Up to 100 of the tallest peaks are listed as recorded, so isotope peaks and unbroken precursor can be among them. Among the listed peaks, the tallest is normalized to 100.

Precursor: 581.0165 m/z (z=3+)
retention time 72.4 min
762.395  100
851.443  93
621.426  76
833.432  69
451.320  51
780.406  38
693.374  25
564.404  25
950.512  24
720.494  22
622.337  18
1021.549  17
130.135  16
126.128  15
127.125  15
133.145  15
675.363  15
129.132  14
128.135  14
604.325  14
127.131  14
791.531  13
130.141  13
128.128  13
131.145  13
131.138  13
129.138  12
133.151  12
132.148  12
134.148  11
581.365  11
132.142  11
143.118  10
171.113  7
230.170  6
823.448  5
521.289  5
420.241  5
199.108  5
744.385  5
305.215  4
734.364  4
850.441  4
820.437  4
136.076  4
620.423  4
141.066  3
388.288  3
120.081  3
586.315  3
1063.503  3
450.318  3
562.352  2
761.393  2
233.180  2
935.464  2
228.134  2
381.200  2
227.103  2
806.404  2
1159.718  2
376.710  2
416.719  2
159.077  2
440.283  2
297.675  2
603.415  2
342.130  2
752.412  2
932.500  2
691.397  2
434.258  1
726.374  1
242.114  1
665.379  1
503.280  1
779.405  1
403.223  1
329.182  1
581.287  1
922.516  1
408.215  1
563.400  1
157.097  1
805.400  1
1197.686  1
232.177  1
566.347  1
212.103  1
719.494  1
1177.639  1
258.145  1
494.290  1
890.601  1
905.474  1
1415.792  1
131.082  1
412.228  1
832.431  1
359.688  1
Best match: [TMTpro]-DTTASAVAVGLK[TMTpro] (prob. 0.99)
Chemical formula: C64[13C]14H135N15[15N]4O24
Calculated mass: 1740.0278 Da
Cleavages seen: 11 of 11
Protein's organism: Rattus norvegicus
Measured neutral mass: 1740.028 Da
Order not shown by the fragments: none
Fragment ions:
126.128: reporter
127.125: reporter
127.131: reporter
128.128: reporter
128.135: reporter
129.132: reporter
129.138: reporter
130.135: reporter
130.141: reporter
131.082: internal AS-CO
131.138: reporter
131.145: reporter
132.142: reporter
132.148: reporter
133.145: reporter
133.151: reporter
134.148: reporter
141.066: internal AS-H2O
143.118: internal AV-CO
157.097: internal VG
159.077: internal AS
171.113: internal AV
228.134: internal AVG
258.145: internal SAV
305.215: cleaved tag
329.182: internal ASAV
420.241: b1+
451.320: y1+
503.280: b2-H2O+
521.289: b2+
564.404: y2+
603.415: y3-H2O+
604.325: b3-H2O+
621.426: y3+
622.337: b3+
665.379: a4+
675.363: b4-H2O+
693.374: b4+
720.494: y4+
752.412: a5+
762.395: b5-H2O+
780.406: b5+
791.531: y5+
823.448: a6+
833.432: b6-H2O+
851.443: b6+
890.601: y6+
922.516: a7+
932.500: b7-H2O+
950.512: b7+
1021.549: b8+
1177.639: b10+

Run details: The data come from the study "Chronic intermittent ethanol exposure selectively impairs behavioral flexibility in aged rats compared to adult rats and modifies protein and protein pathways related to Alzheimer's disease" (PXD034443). Species sampled: Rattus norvegicus. Experimental condition: material: hippocampus; time: young adult (8 weeks old at start); tmt mix: ethanol gavage and water gavage rats; fraction: 5. Protease for the digest: trypsin. For these measurements the instrument was Q Exactive HF.